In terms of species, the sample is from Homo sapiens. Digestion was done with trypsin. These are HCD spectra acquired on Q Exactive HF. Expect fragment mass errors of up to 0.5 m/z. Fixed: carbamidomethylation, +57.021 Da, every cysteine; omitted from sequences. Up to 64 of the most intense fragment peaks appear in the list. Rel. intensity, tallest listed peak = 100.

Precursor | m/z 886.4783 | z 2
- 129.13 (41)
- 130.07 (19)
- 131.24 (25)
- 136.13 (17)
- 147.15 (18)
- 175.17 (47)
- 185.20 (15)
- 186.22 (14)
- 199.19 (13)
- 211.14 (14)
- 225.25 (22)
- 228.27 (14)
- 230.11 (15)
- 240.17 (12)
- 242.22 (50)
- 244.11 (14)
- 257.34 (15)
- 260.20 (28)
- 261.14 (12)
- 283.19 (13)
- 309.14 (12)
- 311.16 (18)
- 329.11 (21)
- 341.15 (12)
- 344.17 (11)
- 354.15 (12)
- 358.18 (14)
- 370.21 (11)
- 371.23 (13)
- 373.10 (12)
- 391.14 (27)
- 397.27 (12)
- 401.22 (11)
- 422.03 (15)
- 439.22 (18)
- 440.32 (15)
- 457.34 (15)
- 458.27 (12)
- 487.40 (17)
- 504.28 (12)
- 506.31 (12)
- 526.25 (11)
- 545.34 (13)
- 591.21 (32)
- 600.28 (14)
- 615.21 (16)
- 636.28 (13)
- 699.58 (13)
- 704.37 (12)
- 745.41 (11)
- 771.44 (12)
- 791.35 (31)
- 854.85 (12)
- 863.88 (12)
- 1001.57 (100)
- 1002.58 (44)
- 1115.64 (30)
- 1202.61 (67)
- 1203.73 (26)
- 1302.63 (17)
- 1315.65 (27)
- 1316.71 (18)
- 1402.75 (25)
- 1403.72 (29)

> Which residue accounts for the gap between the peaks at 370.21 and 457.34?
For a gap of 87.13, the match is serine (S), with residue mass 87.03.

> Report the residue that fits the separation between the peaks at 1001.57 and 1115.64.
Measured gap 114.07 versus residue mass 114.04: a match to asparagine (N).

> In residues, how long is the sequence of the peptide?
A total of 16 residues.

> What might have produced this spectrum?
IQQSLSNPLSISLTDR
Confidence: 0.99
Lower-ranked matches: none

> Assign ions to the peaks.
1001.57  y9
1202.61  y11
242.22  b2
175.17  y1
1002.58  y9 isotope
591.21  y5
791.35  y7
1115.64  y10
1315.65  y12
391.14  y3
1203.73  y11 isotope
1402.75  y13
225.25  b2-NH3
1316.71  y12 isotope
439.22  b4-H2O
457.34  b4
704.37  y6
504.28  y4
373.10  y3-H2O
771.44  b7
370.21  b3

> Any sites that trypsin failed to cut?
No site was missed.